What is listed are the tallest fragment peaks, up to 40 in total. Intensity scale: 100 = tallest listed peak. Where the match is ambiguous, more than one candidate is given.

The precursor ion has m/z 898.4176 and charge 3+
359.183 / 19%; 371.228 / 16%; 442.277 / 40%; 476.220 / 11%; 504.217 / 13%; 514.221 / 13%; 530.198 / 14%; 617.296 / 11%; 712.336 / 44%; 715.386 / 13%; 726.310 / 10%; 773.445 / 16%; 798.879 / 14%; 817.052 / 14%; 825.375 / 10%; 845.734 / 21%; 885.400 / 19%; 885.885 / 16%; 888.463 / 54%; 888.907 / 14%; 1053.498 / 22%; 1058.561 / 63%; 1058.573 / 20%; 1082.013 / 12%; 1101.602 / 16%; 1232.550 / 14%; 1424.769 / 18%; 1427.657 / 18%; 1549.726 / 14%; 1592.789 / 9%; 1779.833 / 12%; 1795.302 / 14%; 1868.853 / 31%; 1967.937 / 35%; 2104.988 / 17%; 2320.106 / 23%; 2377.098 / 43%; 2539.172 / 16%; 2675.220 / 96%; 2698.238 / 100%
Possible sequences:
1) TGSAGGTGHVVEFC[+57.0215]GEAIRDLSMEGR, 90%
Modifications: carbamidomethylation on C14
Precursor error: -0.9 ppm
Cleavages seen: 8 of 25
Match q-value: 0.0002
From protein: 3-isopropylmalate dehydratase large subunit (leuC, Q8XA00)
Location: 191-216
Taxon: Escherichia coli
Precursor neutral mass: 2692.231 Da
Residues the ladder does not order: T1-G2, S3-A4, G6-G8, F13-R26
Fragment matches: 514.221 b7-H2O; 726.310 b9; 825.375 b10; 845.734 y24³⁺; 885.400 y15²⁺; 1053.498 b12; 1058.561 y9-H2O; 1868.853 y16; 1967.937 y17; 2104.988 y18; 2320.106 y21; 2377.098 y22

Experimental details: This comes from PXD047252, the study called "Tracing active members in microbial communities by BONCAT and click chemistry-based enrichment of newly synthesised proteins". Species listed for the study: Saccharomyces cerevisiae and Escherichia coli str. K-12 substr. W3110. The study develops a workflow to enrich newly synthesised proteins labelled by BONCAT (azidohomoalanine) using click chemistry and streptavidin affinity capture for metaproteomics. It was tested on a mixture of AHA-labelled E. coli shifted from glucose to lactose and unlabelled yeast. It was then applied to a laboratory biogas reactor community shifted from glucose to ethanol. Sample conditions: extract: newly synthesised protein eluate (amino acid-blocked streptavidin beads). Digestion: trypsin. The instrument used was Bruker Daltonics timsTOF series.